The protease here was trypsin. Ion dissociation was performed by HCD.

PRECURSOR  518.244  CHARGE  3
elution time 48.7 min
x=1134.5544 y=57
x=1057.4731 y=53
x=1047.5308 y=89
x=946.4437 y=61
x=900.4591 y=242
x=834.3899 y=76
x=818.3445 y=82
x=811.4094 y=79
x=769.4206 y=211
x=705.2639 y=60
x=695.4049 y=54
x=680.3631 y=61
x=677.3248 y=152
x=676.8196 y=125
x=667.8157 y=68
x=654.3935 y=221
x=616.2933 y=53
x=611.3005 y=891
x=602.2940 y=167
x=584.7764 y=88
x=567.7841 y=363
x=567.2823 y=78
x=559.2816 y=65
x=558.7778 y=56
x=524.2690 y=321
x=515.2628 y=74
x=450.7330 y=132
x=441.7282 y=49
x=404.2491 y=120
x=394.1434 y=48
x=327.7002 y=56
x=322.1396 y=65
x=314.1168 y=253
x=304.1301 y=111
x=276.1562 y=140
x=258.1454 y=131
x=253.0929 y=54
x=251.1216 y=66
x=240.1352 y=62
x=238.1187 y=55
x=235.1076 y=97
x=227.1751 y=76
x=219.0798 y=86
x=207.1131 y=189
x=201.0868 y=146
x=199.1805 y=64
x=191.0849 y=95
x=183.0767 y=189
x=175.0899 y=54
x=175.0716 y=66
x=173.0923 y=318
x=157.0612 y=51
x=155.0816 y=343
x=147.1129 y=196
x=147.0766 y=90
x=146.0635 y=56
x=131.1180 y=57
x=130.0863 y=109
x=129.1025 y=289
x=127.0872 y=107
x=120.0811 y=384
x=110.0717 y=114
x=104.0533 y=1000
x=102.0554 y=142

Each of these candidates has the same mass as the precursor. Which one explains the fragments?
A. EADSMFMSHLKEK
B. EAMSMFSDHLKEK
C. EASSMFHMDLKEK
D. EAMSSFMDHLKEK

Answer: D, EAMSSFMDHLKEK. Totals of matched b and y ions: 7 for A, 11 for B, 9 for C and 15 for D.

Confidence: 99%
Marked peaks: 147.1129 -> y1 +K, 276.1562 -> y2 +E, 404.2491 -> y3 +K, 654.3935 -> y5 +HL, 327.7002 -> y5^2, 769.4206 -> y6 +D, 900.4591 -> y7 +M, 450.7330 -> y7^2, 1047.5308 -> y8 +F, 524.2690 -> y8^2, 1134.5544 -> y9 +S, 567.7841 -> y9^2, 611.3005 -> y10^2 +S, 676.8196 -> y11^2 +M, 201.0868 -> b2 +EA, 129.1025 -> y1-H2O, 130.0863 -> y1-NH3, 258.1454 -> y2-H2O, 441.7282 -> y7-H2O^2, 515.2628 -> y8-H2O^2, 558.7778 -> y9-H2O^2, 602.2940 -> y10-H2O^2, 667.8157 -> y11-H2O^2, 183.0767 -> b2-H2O, 314.1168 -> b3-H2O, 102.0554 -> a1, 173.0923 -> a2, 304.1301 -> a3, 147.0766 -> SS-CO internal, 157.0612 -> SS-H2O internal, 175.0716 -> SS internal, 191.0849 -> MS-CO internal, 207.1131 -> SF-CO internal, 219.0798 -> MS internal, 235.1076 -> SF internal, 253.0929 -> DH internal, 322.1396 -> SSF internal, 394.1434 -> FMD internal, 104.0533 -> imm M, 110.0717 -> imm H, 120.0811 -> imm F, 559.2816 -> y9-H2O^2 M+1, 677.3248 -> y11^2 M+1